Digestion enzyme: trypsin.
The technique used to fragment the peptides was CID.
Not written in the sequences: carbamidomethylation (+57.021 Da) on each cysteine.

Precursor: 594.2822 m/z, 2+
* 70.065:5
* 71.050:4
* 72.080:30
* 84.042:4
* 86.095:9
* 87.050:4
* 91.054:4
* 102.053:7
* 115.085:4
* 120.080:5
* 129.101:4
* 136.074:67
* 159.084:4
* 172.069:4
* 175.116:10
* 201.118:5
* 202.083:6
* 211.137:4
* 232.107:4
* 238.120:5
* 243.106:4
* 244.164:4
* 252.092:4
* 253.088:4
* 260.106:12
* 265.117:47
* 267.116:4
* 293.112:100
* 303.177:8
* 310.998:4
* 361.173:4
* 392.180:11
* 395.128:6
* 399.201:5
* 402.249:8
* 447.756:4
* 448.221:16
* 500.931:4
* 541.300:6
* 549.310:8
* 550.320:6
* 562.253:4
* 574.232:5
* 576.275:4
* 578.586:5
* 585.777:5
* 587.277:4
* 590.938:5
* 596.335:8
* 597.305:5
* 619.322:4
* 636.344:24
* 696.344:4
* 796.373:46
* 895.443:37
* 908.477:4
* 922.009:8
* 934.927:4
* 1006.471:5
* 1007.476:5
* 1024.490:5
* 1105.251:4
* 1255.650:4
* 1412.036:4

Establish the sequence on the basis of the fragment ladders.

From precursor m/z 594.2822 and charge 2+, the neutral mass comes to 1186.550 Da.

y ions: C-terminus first, starting mass water plus a proton (19.018):
y1 175.116: +156.098 = R
y2 303.177: +128.061 = Q
y3 402.249: +99.072 = V
y4 549.310: +147.061 = F
y5 636.344: +87.034 = S
y6 796.373: +160.029 = C(+57.02)
y7 895.443: +99.070 = V
y8 1024.490: +129.047 = E
How far from the last y ion to MH+? 163.07 = Y

Take a proton (1.007) as the start and read the b series from the N-terminus:
b2 293.112: +292.105 = a gap, perhaps E + Y
b3 392.180: +99.068 = V

Spectrum assigned to YEVCSFVQR (calc. 1186.544 Da).

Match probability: 99%
Explained peaks: immonium V at 72.08, immonium E at 102.05, immonium F at 120.08, immonium Y at 136.07, y1 at 175.12, int. VC at 260.11, a2 at 265.12, b2 at 293.11, y2 at 303.18, b3 at 392.18, y3 at 402.25, y7^2+ at 448.22, y4 at 549.31, y5-NH3 at 619.32, y5 at 636.34, y6 at 796.37, y7 at 895.44, y8-H2O at 1006.47, y8-H2O M+1 at 1007.48, y8 at 1024.49